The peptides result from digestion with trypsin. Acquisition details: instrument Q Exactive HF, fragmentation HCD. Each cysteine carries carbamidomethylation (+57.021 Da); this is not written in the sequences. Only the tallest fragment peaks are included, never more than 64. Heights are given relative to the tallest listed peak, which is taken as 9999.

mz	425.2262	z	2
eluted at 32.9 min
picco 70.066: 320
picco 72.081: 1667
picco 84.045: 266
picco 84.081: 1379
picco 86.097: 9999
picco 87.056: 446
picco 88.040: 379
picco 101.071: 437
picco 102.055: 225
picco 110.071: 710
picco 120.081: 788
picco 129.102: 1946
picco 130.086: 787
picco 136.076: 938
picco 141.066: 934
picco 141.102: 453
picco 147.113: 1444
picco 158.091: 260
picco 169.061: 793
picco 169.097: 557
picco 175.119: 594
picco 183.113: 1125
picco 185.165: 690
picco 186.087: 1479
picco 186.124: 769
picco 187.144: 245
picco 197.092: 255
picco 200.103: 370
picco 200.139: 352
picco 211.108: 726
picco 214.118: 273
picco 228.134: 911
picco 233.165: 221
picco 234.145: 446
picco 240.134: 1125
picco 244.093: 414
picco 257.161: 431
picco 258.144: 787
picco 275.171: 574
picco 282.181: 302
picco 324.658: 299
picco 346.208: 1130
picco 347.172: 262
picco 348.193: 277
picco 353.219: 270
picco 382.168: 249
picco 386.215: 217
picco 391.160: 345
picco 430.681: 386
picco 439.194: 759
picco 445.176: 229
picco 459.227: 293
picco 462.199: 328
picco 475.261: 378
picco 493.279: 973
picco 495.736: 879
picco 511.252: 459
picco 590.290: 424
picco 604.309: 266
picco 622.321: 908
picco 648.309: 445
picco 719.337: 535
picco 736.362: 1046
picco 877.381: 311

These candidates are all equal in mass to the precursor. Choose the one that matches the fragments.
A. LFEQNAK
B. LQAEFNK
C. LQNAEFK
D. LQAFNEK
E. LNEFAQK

Candidate E, LNEFAQK. Per candidate, the matched b and y ions number 2 for A, 2 for B, 2 for C, 2 for D and 7 for E.

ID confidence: very strong, 99%
Peak labels: 147.113 y1 +K; 275.171 y2 +Q; 346.208 y3 +A; 493.279 y4 +F; 622.321 y5 +E; 736.362 y6 +N; 228.134 b2 +LN; 129.102 y1-H2O; 130.086 y1-NH3; 257.161 y2-H2O; 258.144 y2-NH3; 604.309 y5-H2O; 719.337 y6-NH3; 211.108 b2-NH3; 200.139 a2; 200.103 AQ internal; 244.093 NE internal; 347.172 FAQ internal; 391.160 NEF internal; 462.199 NEFA internal; 84.045 Imm-E-H2O; 84.081 Imm-K-NH3; 86.097 Imm-L/I; 87.056 Imm-N; 101.071 Imm-Q; 102.055 Imm-E; 120.081 Imm-F